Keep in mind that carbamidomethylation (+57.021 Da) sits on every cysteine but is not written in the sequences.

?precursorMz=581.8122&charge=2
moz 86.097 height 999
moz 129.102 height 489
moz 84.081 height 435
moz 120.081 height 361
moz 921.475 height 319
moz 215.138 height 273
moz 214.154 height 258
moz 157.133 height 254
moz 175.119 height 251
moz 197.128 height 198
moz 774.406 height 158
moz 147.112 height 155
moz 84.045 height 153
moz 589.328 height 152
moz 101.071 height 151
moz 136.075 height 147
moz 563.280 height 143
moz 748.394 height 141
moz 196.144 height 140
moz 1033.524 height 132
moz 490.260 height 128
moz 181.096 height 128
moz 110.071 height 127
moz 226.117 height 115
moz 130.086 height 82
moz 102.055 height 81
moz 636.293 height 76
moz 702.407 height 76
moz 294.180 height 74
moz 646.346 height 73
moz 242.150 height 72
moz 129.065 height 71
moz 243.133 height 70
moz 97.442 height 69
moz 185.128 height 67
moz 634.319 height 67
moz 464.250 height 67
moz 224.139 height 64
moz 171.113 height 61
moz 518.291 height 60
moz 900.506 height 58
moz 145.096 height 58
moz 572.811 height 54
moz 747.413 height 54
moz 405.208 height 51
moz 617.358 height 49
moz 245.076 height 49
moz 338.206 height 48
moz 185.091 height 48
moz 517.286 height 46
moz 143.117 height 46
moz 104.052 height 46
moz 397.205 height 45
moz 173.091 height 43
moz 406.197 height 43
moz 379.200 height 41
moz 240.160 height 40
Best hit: QIFQQLTER (confident, 99%)
PTMs: none; Elemental formula: C51H83N15O16; Theoretical neutral mass: 1161.6142 Da; Matched intensity: 41%; Bonds covered: 6 of 8; Protein match: Tectonin beta-propeller repeat-containing protein 1 (Tecpr1, Q80VP0); Position in protein: 586-594; Organism: Mus musculus; Neutral mass: 1161.610 Da; Stretches of unproven order: Q1-I2, T7-E8
Ions assigned: immonium E-H2O (84.045) | immonium L/I (86.097) | a1 (101.071) | immonium E (102.055) | immonium F (120.081) | y1 (175.119) | a2 (214.154) | b2-H2O (224.139) | b2 (242.150) | y6-NH3^2+ (379.200) | y3 (405.208) | y4 (518.291) | prec-H2O^2+ (572.811) | y5 (646.346) | y6 (774.406) | y7 (921.475)

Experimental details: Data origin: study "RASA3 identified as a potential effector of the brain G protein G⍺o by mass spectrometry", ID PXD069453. Sample: Mus musculus. Experimental condition: material: whole brain lysate immunoprecipitate; treatment: anti-Gαo IP, GTPγS; dose: 100 µM nucleotide; extract: gel plug in-gel tryptic digest. Protease for the digest: trypsin. The spectra were recorded on Q Exactive Plus.